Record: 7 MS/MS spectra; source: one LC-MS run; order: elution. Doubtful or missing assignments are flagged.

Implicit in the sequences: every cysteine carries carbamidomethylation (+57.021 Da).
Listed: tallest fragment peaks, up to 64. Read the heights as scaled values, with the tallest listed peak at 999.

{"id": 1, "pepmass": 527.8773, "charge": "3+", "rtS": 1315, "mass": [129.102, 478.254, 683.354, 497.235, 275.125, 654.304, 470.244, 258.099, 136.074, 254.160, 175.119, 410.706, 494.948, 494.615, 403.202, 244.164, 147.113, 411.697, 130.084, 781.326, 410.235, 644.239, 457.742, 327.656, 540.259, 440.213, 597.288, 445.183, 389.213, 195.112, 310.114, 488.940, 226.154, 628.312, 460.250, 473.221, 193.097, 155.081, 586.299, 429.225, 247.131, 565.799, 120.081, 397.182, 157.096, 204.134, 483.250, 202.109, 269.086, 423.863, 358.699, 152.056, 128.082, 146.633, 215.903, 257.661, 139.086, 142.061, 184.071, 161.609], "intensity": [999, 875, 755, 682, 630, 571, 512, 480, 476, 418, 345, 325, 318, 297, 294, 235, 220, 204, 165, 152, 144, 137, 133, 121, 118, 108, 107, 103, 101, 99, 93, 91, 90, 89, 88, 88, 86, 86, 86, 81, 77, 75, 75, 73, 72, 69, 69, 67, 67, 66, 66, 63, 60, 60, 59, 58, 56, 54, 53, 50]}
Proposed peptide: S(+79.97)SGGGYGGGPAGGHGGNR
Confidence: 50%
Lower-ranked matches: SS(+79.97)GGGYGGGPAGGHGGNR (30%); SSGGGY(+79.97)GGGPAGGHGGNR (10%)
Labelled peaks under the best match: 136.074 -> immonium Y, 175.119 -> y1, 202.109 -> y4 2+, 327.656 -> y7 2+, 403.202 -> y4, 411.697 -> y9 2+, 440.213 -> y10 2+, 497.235 -> y12 2+, 540.259 -> y5, 597.288 -> y6, 654.304 -> y7

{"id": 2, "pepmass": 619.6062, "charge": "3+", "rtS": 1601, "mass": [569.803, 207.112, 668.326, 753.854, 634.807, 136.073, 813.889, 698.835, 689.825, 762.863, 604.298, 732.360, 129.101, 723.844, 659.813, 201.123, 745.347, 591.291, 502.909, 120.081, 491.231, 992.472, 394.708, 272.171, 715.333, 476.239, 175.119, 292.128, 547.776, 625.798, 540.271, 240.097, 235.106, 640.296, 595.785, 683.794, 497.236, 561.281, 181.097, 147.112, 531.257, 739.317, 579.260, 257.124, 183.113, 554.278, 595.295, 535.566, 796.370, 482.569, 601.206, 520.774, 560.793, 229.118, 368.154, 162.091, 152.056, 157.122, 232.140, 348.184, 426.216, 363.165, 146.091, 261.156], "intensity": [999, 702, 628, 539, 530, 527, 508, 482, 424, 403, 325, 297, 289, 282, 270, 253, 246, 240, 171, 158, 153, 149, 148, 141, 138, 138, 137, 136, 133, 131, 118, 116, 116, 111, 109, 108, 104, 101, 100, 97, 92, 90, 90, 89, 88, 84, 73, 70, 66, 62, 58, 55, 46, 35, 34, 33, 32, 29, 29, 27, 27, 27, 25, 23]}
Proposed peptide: SFQQSSLSRDS(+79.97)QGHGR
Confidence: 65%
Lower-ranked matches: SFQQSSLS(+79.97)RDSQGHGR (30%); SFQQSS(+79.97)LSRDSQGHGR (5%)
Labelled peaks under the best match: 120.081 -> immonium F, 175.119 -> y1, 207.112 -> a2, 232.140 -> y2, 235.106 -> b2, 363.165 -> b3, 426.216 -> y4, 491.231 -> b4, 547.776 -> y10-H3PO4 2+, 554.278 -> y5, 591.291 -> y11-H3PO4 2+, 634.807 -> y12-H3PO4 2+, 683.794 -> y12 2+, 698.835 -> y13-H3PO4 2+, 739.317 -> y13-NH3 2+, 762.863 -> y14-H3PO4 2+

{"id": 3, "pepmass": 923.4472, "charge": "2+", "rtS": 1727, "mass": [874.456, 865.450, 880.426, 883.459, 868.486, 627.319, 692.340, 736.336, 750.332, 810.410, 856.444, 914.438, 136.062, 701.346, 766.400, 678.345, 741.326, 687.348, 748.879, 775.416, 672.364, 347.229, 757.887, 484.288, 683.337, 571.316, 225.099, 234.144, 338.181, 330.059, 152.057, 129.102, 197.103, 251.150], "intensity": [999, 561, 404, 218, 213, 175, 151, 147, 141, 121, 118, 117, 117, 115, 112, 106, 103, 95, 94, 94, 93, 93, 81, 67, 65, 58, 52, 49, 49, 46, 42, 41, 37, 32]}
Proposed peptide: SANPTRPSS(+79.97)PVTSHISK
Confidence: 80%
Lower-ranked matches: SANPTRPS(+79.97)SPVTSHISK (10%)
Labelled peaks under the best match: 129.102 -> y1-H2O, 197.103 -> int(SH-CO), 225.099 -> int(SH), 234.144 -> y2, 251.150 -> int(HI), 338.181 -> int(SHI), 347.229 -> y3, 484.288 -> y4, 571.316 -> y5, 627.319 -> b6, 672.364 -> y6, 701.346 -> b14-H3PO4 2+, 741.326 -> b14-H2O 2+, 750.332 -> b14 2+, 757.887 -> b15-H3PO4 2+, 868.486 -> y8, 874.456 -> prec-H3PO4 2+, 880.426 -> b9-H3PO4, 914.438 -> prec-H2O 2+

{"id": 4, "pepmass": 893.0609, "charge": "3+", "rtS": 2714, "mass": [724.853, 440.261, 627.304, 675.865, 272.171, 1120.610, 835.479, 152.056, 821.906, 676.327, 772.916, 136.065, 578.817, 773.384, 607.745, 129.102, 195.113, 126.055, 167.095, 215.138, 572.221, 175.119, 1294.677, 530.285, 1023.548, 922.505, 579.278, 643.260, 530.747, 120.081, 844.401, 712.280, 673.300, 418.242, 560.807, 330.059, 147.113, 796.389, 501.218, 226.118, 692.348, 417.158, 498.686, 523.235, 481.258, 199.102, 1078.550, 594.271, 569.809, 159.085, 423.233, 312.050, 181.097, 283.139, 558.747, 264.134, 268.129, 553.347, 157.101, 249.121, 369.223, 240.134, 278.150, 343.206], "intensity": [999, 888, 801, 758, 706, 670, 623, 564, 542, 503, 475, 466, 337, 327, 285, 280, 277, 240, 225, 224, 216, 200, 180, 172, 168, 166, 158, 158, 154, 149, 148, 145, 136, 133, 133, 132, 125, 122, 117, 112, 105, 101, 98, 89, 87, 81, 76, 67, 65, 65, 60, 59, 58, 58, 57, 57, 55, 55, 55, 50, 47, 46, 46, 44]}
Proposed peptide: AS(+79.97)PGHS(+79.97)PHYFAASSPTSPNALPPAR
Confidence: 95%
Labelled peaks: 120.081 -> immonium F, 175.119 -> y1, 283.139 -> int(PNA), 343.206 -> y3, 417.158 -> b8-H3PO4 2+, 418.242 -> y8 2+, 423.233 -> y4-NH3, 440.261 -> y4, 498.686 -> b9-H3PO4 2+, 553.347 -> y5, 560.807 -> y11 2+, 572.221 -> b10-H3PO4 2+, 607.745 -> b11-H3PO4 2+, 643.260 -> b12-H3PO4 2+, 835.479 -> y8, 922.505 -> y9, 1023.548 -> y10, 1120.610 -> y11, 1294.677 -> y13

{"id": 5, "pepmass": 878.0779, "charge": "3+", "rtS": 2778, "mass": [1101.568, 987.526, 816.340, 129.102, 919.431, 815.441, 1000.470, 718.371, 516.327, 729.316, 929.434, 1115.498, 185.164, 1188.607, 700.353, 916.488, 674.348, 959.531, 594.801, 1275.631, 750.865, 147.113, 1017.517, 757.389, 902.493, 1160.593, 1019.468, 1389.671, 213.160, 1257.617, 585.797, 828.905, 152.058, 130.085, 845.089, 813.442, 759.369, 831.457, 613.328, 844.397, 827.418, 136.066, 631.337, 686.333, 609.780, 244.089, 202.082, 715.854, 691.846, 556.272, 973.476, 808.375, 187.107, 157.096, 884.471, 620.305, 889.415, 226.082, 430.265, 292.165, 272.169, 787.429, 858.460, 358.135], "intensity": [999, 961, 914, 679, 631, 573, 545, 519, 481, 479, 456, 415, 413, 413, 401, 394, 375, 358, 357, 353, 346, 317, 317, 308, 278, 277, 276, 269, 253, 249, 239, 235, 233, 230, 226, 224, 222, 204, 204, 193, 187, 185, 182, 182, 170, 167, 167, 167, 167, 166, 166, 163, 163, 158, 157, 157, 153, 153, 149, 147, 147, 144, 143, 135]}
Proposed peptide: VLFRPSDTANSSNQDALSSNT(+79.97)SLK
Confidence: 50%
Lower-ranked matches: VLFRPSDTANSSNQDALSSNTS(+79.97)LK (50%)
Labelled peaks under the best match: 129.102 -> y1-H2O, 130.085 -> y1-NH3, 147.113 -> y1, 185.164 -> a2, 202.082 -> int(NS), 213.160 -> b2, 358.135 -> int(NQD), 430.265 -> y4-H3PO4, 516.327 -> b4, 585.797 -> b11-H2O 2+, 594.801 -> b11 2+, 631.337 -> y6-H3PO4, 686.333 -> b13-H2O 2+, 718.371 -> y7-H3PO4, 729.316 -> y6, 759.369 -> b14 2+, 808.375 -> b15-NH3 2+, 815.441 -> b7, 831.457 -> y8-H3PO4, 902.493 -> y9-H3PO4, 916.488 -> b8, 929.434 -> y8, 959.531 -> a9, 987.526 -> b9, 1000.470 -> y9, 1017.517 -> y10-H3PO4, 1101.568 -> b10, 1115.498 -> y10, 1188.607 -> b11, 1257.617 -> b12-H2O, 1275.631 -> b12, 1389.671 -> b13

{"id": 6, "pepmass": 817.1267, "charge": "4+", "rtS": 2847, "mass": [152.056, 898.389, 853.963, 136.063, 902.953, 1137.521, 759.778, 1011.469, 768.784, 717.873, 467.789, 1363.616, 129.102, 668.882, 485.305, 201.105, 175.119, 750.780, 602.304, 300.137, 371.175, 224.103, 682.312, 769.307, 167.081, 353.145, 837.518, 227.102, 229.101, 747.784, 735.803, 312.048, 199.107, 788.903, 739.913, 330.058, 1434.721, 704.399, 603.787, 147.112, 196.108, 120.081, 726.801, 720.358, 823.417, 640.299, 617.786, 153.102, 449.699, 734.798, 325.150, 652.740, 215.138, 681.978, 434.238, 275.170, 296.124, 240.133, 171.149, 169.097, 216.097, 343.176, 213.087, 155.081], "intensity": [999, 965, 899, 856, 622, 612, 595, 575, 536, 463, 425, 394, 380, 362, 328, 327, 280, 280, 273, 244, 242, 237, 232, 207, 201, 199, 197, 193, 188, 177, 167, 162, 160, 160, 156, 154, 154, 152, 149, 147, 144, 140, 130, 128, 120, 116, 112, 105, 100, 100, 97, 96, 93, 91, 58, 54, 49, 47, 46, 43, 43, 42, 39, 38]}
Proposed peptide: ARGPEEEEIGS(+79.97)PEPMAAPASASQKLS(+79.97)PLQK
Confidence: 50%
Lower-ranked matches: ARGPEEEEIGS(+79.97)PEPMAAPAS(+79.97)ASQKLSPLQK (25%); ARGPEEEEIGS(+79.97)PEPMAAPASAS(+79.97)QKLSPLQK (15%)
Labelled peaks under the best match: 129.102 -> y1-H2O, 147.112 -> y1, 155.081 -> int(GP), 169.097 -> int(AP), 199.107 -> int(PE-CO), 201.105 -> int(PM-CO), 216.097 -> int(SQ), 227.102 -> int(PE), 229.101 -> int(PM), 240.133 -> int(AAP), 275.170 -> y2, 300.137 -> int(PMA), 371.175 -> int(PMAA), 449.699 -> b8 2+, 485.305 -> y4, 602.304 -> y17 3+, 617.786 -> b12-H3PO4 2+, 640.299 -> b6, 668.882 -> y13-H3PO4 2+, 682.312 -> b13-H3PO4 2+, 704.399 -> y14-H3PO4 2+, 717.873 -> y13 2+, 739.913 -> y15-H3PO4 2+, 788.903 -> y15 2+, 853.963 -> y17-H3PO4 2+, 898.389 -> b8, 902.953 -> y17 2+, 1011.469 -> b9, 1137.521 -> b11-H3PO4, 1363.616 -> b13-H3PO4, 1434.721 -> y13

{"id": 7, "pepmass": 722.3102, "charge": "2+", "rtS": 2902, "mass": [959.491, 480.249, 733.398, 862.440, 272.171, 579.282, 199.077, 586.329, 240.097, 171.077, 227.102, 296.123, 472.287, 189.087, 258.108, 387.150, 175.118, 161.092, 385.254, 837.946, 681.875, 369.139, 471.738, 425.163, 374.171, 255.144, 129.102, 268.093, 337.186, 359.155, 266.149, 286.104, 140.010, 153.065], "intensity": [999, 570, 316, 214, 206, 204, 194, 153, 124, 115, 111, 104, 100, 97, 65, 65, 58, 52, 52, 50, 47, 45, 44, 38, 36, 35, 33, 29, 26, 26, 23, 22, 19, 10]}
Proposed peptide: TSS(+79.97)EPEFNSLPR
Confidence: 95%
Labelled peaks: 161.092 -> a2, 171.077 -> b2-H2O, 175.118 -> y1, 189.087 -> b2, 227.102 -> int(EP), 255.144 -> y2-NH3, 258.108 -> b3-H3PO4, 272.171 -> y2, 374.171 -> int(PEF), 385.254 -> y3, 387.150 -> b4-H3PO4, 471.738 -> y8-NH3 2+, 472.287 -> y4, 480.249 -> y8 2+, 579.282 -> y10-H3PO4 2+, 586.329 -> y5, 733.398 -> y6, 862.440 -> y7, 959.491 -> y8

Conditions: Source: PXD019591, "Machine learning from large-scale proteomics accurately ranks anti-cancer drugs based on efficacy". Organism: Homo sapiens. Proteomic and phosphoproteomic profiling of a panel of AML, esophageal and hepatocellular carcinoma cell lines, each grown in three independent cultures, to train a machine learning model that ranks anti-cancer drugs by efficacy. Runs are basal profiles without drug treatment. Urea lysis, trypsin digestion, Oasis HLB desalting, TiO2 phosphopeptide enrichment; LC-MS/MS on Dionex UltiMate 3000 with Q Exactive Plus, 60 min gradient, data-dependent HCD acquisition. Sample details: material: cancer cell line. The proteins underwent trypsin digestion. Which instrument? Q Exactive Plus.